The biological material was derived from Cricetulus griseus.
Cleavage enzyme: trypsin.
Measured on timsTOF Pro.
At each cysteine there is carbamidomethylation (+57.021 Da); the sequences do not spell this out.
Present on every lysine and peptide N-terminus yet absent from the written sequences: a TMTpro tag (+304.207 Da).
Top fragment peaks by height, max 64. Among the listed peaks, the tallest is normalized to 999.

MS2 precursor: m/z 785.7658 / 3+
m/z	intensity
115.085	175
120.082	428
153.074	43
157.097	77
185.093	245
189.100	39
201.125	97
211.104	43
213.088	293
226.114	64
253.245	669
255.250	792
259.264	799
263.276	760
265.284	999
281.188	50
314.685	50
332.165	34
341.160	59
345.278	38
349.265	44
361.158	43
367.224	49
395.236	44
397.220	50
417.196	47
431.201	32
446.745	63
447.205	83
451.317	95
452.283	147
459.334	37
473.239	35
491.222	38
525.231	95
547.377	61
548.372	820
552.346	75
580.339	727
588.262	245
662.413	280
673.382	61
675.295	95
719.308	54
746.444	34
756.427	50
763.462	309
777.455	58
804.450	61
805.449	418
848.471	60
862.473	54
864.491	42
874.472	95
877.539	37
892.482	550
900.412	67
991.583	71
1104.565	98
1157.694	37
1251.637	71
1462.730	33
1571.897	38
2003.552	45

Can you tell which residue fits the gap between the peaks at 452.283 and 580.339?
With a residue mass of 128.059, glutamine (Q) matches the gap of 128.056.

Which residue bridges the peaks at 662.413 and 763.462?
The spacing comes out at 101.049. That corresponds to threonine (T), residue mass 101.048.

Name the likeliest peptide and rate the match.
* FQPQSPDFLDITNPK	almost certain, 99%

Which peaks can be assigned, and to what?
451.32 (y(1)+); 548.37 (y(2)+); 662.41 (y(3)+); 763.46 (y(4)+); 991.58 (y(6)+); 452.28 (b(1)+); 580.34 (b(2)+); 805.45 (b(4)+); 892.48 (b(5)+); 1104.57 (b(7)+); 1251.64 (b(8)+); 746.44 (y(4)-NH3+); 874.47 (b(5)-H2O+); 1462.73 (b(10)-NH3+); 552.35 (a(2)+); 777.46 (a(4)+); 864.49 (a(5)+); 473.24 (int PDFL); 525.23 (int PQSPD); 588.26 (int PDFLD); 120.08 (immonium F)

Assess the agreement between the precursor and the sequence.
m/z calculated: 785.7662. Resulting error: -0.5 ppm.